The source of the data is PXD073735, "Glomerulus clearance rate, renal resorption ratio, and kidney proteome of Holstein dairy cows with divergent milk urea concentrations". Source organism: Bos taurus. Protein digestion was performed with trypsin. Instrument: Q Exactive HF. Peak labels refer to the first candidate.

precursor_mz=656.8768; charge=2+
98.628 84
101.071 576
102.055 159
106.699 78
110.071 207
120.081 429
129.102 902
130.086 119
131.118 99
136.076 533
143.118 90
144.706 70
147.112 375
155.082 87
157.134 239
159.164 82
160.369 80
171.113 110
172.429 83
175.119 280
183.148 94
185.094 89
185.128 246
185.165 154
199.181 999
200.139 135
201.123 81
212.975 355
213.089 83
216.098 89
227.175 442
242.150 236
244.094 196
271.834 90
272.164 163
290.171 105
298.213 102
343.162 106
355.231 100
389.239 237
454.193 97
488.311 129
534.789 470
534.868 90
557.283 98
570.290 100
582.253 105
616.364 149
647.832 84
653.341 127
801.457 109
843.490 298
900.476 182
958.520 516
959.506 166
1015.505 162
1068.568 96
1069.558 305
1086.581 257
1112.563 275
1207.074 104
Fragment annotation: y(1) +K (147.112), y(2) +E(+14.02) (290.171), y(3) +V (389.239), y(4) +V (488.311), y(5) +Q (616.364), y(8) +GGL (843.490), y(9) +D (958.520), y(10) +Q (1086.581), b(2) +IL (227.175), b(3) +Q (355.231), y(1)-H2O (129.102), y(1)-NH3 (130.086), y(2)-H2O (272.164), y(10)-H2O (1068.568), y(10)-NH3 (1069.558), y(10)-H2O++ (534.789), a(2) (199.181), int DGGL (343.162), Q immonium (101.071)
ID: ILQDGGLQVVE(+14.02)K (confidence 90%)
Calculated monoisotopic mass: 1311.7398 Da; Error: -0.6 ppm; Explained intensity: 50%; Backbone bonds with an ion: 8 of 11; Precursor neutral mass: 1311.739 Da; Order not shown by the fragments: G5-L7